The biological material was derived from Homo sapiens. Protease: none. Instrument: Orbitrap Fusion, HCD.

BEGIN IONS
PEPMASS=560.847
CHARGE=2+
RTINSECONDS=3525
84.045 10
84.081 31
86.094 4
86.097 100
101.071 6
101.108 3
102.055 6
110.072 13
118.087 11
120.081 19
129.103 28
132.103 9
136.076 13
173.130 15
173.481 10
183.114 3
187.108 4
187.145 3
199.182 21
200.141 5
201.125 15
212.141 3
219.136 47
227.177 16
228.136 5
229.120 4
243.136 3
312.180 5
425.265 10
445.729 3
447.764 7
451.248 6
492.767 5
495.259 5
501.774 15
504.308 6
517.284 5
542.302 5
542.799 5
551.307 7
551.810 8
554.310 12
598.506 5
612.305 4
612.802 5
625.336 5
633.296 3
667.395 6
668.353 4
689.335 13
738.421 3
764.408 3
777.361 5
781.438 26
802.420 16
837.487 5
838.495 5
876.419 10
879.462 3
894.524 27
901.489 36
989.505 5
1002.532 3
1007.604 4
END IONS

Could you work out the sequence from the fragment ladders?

A precursor at m/z 560.847 with charge 2+ means a neutral mass of 1119.679 Da.

The y series is read from the C-terminus and starts from water plus a proton (19.018):
y1 132.103: +113.085 = L/I
y3 425.265: +293.162 = a gap, perhaps H + R
y4 554.310: +129.045 = E
y5 667.395: +113.085 = L/I
y6 781.438: +114.043 = N
y7 894.524: +113.086 = L/I
y8 1007.604: +113.080 = L/I
Last y ion to whole peptide (MH+): 113.08 = L/I

So far the sequence reads LLLNLE[293.162]L, with masses in place of the unread parts. Any L could be I.

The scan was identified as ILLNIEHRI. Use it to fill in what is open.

- HR: calculated 293.160, observed 293.162
Peptide mass: 1119.676 Da (calculated).

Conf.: high, 99%
Fragment ions:
y1 +I 132.103
y3 +HR 425.265
y4 +E 554.310
y5 +I 667.395
y6 +N 781.438
y7 +L 894.524
y7(2+) 447.764
y8 +L 1007.604
y8(2+) 504.308
b2 +IL 227.177
y6-NH3 764.408
a2 199.182
Imm-E-H2O 84.045
Imm-L/I 86.097
Imm-E 102.055
Imm-H 110.072